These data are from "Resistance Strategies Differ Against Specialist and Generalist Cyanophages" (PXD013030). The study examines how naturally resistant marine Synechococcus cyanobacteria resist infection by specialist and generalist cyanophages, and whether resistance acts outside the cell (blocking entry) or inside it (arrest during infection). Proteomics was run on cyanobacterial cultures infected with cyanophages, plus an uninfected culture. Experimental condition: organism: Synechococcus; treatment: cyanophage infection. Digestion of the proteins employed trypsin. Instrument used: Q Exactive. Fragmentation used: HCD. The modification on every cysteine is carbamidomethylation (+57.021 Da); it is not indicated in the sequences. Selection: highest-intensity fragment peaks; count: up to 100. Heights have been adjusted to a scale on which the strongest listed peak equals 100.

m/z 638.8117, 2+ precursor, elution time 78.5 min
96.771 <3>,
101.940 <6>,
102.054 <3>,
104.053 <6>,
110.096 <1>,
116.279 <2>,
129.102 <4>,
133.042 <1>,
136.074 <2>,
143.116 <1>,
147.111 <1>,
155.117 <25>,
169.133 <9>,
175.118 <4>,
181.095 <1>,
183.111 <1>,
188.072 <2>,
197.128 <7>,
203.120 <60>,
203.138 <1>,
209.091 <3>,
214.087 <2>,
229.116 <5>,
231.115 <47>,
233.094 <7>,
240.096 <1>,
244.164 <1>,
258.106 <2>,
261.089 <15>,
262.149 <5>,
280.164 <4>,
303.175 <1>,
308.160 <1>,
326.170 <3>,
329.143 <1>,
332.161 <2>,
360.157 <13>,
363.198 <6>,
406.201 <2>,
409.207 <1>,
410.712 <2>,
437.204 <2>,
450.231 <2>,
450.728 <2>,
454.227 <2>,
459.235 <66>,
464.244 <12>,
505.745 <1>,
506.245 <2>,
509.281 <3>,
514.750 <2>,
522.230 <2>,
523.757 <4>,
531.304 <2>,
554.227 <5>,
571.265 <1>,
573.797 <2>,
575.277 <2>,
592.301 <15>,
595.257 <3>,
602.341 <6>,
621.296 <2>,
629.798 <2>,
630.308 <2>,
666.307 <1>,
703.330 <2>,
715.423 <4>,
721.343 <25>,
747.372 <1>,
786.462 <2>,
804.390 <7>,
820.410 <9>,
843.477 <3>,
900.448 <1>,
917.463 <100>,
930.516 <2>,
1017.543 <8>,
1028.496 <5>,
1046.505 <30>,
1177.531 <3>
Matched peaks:
175.118,y1 +R
262.149,y2 +S
363.198,y3 +T
464.244,y4 +T
592.301,y5 +Q
721.343,y6 +E
820.410,y7 +V
410.712,y7++
917.463,y8 +P
459.235,y8++
1046.505,y9 +E
523.757,y9++
231.115,b2 +VM
360.157,b3 +E
575.277,y5-NH3
703.330,y6-H2O
450.231,y8-H2O++
1028.496,y9-H2O
514.750,y9-H2O++
203.120,a2
332.161,a3
629.798,prec-H2O++
169.133,int PV-CO
197.128,int PV
229.116,int VE
233.094,int ME-CO
240.096,int EQ-H2O
258.106,int EQ
261.089,int ME
308.160,int EPV-H2O
326.170,int EPV
454.227,int PVEQ
102.054,imm(E)
104.053,imm(M)
Peptide: VMEPVEQTTSR [secure, 99%]
Theoretical neutral mass: 1275.6129 Da
Precursor mass error: -3.2 ppm
Cleavages seen: 9 of 10
Measured neutral mass: 1275.609 Da
Termini: one end was not made by the enzyme
Order taken from the database: V1-M2